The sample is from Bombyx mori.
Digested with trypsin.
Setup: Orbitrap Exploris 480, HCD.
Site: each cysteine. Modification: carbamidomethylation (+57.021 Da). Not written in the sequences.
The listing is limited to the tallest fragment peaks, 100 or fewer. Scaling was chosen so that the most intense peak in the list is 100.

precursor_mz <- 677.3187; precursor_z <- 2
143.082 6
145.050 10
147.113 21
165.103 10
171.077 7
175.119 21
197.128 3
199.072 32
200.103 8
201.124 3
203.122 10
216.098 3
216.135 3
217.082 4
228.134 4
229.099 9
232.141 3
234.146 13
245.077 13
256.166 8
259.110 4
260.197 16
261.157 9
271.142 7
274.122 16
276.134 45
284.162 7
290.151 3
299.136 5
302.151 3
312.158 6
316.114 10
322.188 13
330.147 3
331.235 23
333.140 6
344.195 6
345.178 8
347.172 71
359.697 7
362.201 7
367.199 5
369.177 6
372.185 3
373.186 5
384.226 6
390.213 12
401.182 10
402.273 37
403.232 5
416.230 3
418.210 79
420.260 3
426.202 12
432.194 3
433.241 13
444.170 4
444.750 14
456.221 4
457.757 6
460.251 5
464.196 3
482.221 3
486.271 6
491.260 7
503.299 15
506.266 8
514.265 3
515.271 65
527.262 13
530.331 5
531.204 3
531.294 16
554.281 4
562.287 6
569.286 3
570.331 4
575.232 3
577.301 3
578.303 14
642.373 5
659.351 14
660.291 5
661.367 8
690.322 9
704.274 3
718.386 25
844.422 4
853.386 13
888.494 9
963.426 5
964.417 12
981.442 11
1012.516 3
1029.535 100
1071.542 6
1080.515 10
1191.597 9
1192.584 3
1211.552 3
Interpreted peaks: 147.113 y1, 261.157 y2, 527.262 y4, 690.322 y5, 853.386 y6, 981.442 y7, 1080.515 y8, 1211.552 y9, 143.082 b2, 274.122 b3, 373.186 b4, 372.185 y3-H2O, 963.426 y7-H2O, 482.221 y7-H2O++
Likeliest peptide: AAMVQYYHENK
Match probability: 90%
Theoretical neutral mass: 1352.6183 Da
Error: +3.3 ppm
Cleavages seen: 8 of 10
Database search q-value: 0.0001
Precursor neutral mass: 1352.623 Da